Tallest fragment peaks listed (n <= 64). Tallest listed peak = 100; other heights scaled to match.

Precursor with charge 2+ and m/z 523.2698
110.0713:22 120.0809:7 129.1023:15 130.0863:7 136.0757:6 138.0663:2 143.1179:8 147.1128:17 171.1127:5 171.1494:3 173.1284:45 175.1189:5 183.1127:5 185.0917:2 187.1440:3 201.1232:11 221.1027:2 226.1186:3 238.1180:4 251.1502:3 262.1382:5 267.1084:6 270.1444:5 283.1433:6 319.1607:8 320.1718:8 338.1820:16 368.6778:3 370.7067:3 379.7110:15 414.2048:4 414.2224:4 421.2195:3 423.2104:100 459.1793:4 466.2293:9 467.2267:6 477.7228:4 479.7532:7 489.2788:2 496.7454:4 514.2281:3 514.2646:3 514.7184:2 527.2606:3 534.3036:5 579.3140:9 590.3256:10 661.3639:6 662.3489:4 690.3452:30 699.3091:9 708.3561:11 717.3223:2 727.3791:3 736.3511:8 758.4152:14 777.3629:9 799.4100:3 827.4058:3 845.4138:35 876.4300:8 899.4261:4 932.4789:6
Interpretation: SLHT[+27.9949]LFGDK [90%]
Elemental formula: C47H72N12O15 | Mass error: +1.0 ppm | Share of listed intensity explained: 68% | Bonds covered: 8 of 8 | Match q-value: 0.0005 | Protein match: Albumin (ALB, P02768) | Precursor neutral mass: 1044.525 Da | Residues the ladder does not order: none
Fragment matches: 423.2104 = y7(2+), 173.1284 = a2, 845.4138 = y7, 690.3452 = y6-18, 110.0713 = H immonium, 147.1128 = y1, 338.1820 = b3, 129.1023 = y1-18, 708.3561 = y6, 201.1232 = b2, 466.2293 = y4, 579.3140 = y5, 320.1718 = b3-18, 319.1607 = y3, 130.0863 = y1-17, 120.0809 = F immonium, 479.7532 = y8(2+), 467.2267 = b4, 267.1084 = internal-HT[+27.9949], 183.1127 = b2-18, 262.1382 = y2, 899.4261 = b8, 414.2048 = y7-18(2+), 727.3791 = b6, 251.1502 = internal-LH, 527.2606 = internal-HT[+27.9949]LF, 514.2646 = parent-18(2+), 827.4058 = y7-18

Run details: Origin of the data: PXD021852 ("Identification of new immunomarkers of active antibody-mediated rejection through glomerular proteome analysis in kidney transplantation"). The material is from Homo sapiens. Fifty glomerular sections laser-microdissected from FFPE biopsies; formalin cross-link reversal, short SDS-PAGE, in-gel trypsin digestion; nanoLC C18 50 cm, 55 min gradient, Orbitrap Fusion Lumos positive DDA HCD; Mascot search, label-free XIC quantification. Sample conditions: material: laser-microdissected glomeruli from FFPE kidney allograft biopsy. The proteins had been digested by trypsin. Note that the instrument was Orbitrap Fusion Lumos.